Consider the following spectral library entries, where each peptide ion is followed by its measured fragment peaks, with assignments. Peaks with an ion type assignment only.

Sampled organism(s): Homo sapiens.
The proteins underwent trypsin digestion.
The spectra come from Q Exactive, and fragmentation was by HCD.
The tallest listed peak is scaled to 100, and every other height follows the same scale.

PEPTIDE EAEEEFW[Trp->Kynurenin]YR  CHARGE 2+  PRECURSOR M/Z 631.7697
<pre>
675.323 -> I=100 = y(4)
804.365 -> I=92 = y(5)
933.408 -> I=84 = y(6)
528.255 -> I=61 = y(3)
1062.450 -> I=59 = y(7)
102.055 -> I=58 = a(1)
338.182 -> I=54 = y(2)
173.092 -> I=50 = a(2)
241.082 -> I=45 = EE-H2O internal
183.076 -> I=44 = b(2)-H2O
175.119 -> I=41 = y(1)
259.092 -> I=36 = EE internal
201.087 -> I=28 = b(2)
312.119 -> I=25 = b(3)-H2O
120.081 -> I=20 = imm. F
511.229 -> I=20 = y(3)-NH3
915.398 -> I=19 = y(6)-H2O
370.124 -> I=16 = EEE-H2O internal
1044.439 -> I=14 = y(7)-H2O
786.355 -> I=12 = y(5)-H2O
441.161 -> I=12 = b(4)-H2O
1133.489 -> I=9 = y(8)
330.129 -> I=9 = b(3)
321.155 -> I=8 = y(2)-NH3
388.132 -> I=7 = EEE internal
231.097 -> I=6 = EE-CO internal
338.150 -> I=5 = FW[Trp->Kynurenin] internal
136.076 -> I=4 = imm. Y
658.299 -> I=3 = y(4)-NH3
570.204 -> I=3 = b(5)-H2O
510.245 -> I=3 = y(3)-H2O
158.092 -> I=3 = y(1)-NH3
657.314 -> I=2 = y(4)-H2O
459.172 -> I=1 = b(4)
</pre>
Match probability: 0.90

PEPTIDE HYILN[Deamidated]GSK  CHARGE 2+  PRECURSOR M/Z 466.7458
<pre>
110.071 -> I=100 = imm. H
301.129 -> I=44 = b(2)
273.134 -> I=41 = a(2)
406.192 -> I=38 = y(4)
136.075 -> I=33 = imm. Y
129.102 -> I=31 = y(1)-H2O
291.166 -> I=28 = y(3)
795.422 -> I=22 = y(7)
519.276 -> I=20 = y(5)
632.360 -> I=18 = y(6)
147.112 -> I=18 = y(1)
396.202 -> I=17 = b(3)-H2O
130.086 -> I=14 = y(1)-NH3
414.212 -> I=13 = b(3)
234.144 -> I=10 = y(2)
388.181 -> I=7 = y(4)-H2O
249.159 -> I=7 = YI-CO internal
527.296 -> I=6 = b(4)
277.154 -> I=6 = YI internal
501.266 -> I=5 = y(5)-H2O
642.323 -> I=5 = b(5)
777.412 -> I=5 = y(7)-H2O
614.349 -> I=4 = y(6)-H2O
389.165 -> I=4 = y(4)-NH3
699.345 -> I=3 = b(6)
216.133 -> I=3 = y(2)-H2O
273.153 -> I=3 = y(3)-H2O
457.737 -> I=2 = precursor-H2O++
786.371 -> I=2 = b(7)
199.180 -> I=2 = IL-CO internal
227.174 -> I=2 = IL internal
499.300 -> I=1 = a(4)
373.171 -> I=1 = LN[Deamidated]GS internal
260.087 -> I=1 = N[Deamidated]GS internal
255.144 -> I=1 = b(4)-H2O++
145.060 -> I=1 = GS internal
101.107 -> I=1 = imm. K
286.138 -> I=1 = LN[Deamidated]G internal
768.366 -> I=1 = b(7)-H2O
</pre>
Match probability: 0.99